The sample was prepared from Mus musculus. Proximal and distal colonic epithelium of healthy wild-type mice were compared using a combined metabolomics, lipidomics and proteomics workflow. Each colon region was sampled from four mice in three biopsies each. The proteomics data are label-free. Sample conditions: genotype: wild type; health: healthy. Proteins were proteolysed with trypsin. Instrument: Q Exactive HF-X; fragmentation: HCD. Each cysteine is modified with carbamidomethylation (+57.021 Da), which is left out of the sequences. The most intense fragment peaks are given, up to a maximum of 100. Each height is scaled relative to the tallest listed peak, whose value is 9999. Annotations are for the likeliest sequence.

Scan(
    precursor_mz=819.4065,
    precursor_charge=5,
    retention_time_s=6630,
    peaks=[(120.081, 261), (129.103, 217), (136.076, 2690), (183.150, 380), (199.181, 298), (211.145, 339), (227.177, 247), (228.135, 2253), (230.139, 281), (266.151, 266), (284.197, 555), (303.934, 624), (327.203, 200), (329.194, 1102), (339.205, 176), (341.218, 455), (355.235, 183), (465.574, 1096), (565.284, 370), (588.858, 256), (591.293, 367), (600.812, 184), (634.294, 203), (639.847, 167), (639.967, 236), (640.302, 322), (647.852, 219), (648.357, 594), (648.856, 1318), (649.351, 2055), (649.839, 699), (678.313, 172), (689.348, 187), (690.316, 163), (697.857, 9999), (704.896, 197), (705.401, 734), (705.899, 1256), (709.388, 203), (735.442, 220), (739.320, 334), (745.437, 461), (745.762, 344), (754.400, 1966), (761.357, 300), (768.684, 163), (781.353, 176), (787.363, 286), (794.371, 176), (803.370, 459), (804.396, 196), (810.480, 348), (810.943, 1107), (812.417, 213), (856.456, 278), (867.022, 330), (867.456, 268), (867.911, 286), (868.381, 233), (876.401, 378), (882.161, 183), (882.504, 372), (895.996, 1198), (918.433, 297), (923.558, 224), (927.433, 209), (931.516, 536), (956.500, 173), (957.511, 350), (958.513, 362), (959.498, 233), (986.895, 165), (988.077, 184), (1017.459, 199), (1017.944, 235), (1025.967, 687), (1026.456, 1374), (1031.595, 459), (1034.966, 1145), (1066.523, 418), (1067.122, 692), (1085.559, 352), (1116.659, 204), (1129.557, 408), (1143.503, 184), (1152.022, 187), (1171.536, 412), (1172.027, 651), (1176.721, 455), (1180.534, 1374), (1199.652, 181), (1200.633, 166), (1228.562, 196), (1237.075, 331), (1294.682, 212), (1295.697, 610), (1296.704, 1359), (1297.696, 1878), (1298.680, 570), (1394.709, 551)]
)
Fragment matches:
| m/z | ion |
|---|---|
| 329.194 | y3 +GPR |
| 591.293 | y5 +FD |
| 803.370 | y7 +PD |
| 1129.557 | y10 +PTK |
| 565.284 | y10++ |
| 600.812 | y11++ +A |
| 1394.709 | y13 +PP |
| 697.857 | y13++ |
| 465.574 | y13+++ |
| 754.400 | y14++ +I |
| 810.943 | y15++ +I |
| 895.996 | y17++ +GL |
| 931.516 | y18++ +A |
| 761.357 | b12++ |
| 876.401 | b14++ +TE |
| 1034.966 | b17++ +TTD |
| 690.316 | b17+++ |
| 1152.022 | b19++ +YA |
| 1180.534 | b20++ +G |
| 787.363 | b20+++ |
| 1237.075 | b21++ +L |
| 689.348 | y13-NH3++ |
| 1025.967 | b17-H2O++ |
| 1026.456 | b17-NH3++ |
| 1143.503 | b19-NH3++ |
| 1171.536 | b20-H2O++ |
| 1172.027 | b20-NH3++ |
| 1228.562 | b21-NH3++ |
| 183.150 | internal-IP-CO |
| 199.181 | internal-LI-CO |
| 211.145 | internal-IP |
| 227.177 | internal-LI |
| 266.151 | internal-PPA |
| 284.197 | internal-GLI |
| 327.203 | internal-PTK |
| 355.235 | internal-AGLI |
| 120.081 | immonium F |
| 136.076 | immonium Y |
Best candidate: QHEDFVWLHDTLTETTDYAGLIIPPAPTKPDFDGPR
Probability: 0.90
Mods: none
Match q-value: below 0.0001
Protein's organism: Mus musculus
Measured neutral mass: 4091.996 Da